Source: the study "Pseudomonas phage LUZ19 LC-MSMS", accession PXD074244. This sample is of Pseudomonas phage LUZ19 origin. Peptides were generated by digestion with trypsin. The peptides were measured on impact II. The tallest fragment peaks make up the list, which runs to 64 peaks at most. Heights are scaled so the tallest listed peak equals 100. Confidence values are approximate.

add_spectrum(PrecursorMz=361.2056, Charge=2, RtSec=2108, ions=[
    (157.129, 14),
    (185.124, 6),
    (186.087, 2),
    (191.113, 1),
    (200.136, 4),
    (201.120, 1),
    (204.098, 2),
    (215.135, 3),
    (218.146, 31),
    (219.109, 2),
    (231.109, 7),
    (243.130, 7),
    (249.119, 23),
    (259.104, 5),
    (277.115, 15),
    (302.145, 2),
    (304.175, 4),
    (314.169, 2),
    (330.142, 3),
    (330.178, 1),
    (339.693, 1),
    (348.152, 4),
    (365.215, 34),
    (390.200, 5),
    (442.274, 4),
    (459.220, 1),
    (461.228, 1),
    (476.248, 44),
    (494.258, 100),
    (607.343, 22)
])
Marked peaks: 442.27 (y4)
Best match: AAHPLGR
ID confidence: toss-up, 45%
Next best: none found
Measured neutral mass: 720.397 Da